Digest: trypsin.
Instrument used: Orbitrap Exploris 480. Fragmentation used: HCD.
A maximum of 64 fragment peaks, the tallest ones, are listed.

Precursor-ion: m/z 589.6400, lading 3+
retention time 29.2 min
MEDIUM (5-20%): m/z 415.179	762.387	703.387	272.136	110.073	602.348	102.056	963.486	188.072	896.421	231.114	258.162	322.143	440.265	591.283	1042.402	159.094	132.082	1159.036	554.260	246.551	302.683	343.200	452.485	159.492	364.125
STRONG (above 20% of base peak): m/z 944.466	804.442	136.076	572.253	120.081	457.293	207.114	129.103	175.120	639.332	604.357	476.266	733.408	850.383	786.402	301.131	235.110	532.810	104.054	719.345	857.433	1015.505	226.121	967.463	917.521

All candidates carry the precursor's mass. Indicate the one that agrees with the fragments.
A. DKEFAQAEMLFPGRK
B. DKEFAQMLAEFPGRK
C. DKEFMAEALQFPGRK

Option B.

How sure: 99%
Fragment matches:
- 457.293: y4
- 604.357: y5
- 302.683: y5^2
- 733.408: y6
- 804.442: y7
- 917.521: y8
- 762.387: y13^2
- 591.283: b5
- 719.345: b6
- 850.383: b7
- 963.486: b8
- 129.103: y1-18
- 440.265: y4-17
- 226.121: b2-18
- 102.056: E immonium
- 104.054: M immonium
- 120.081: F immonium
Likely interfering peptide: YASAFYGPFR (2+), giving y1 175.120, b2 235.110, b3 322.143, y4 476.266, y5 639.332, y6 786.402, y7 857.433, y8 944.466, y9 1015.505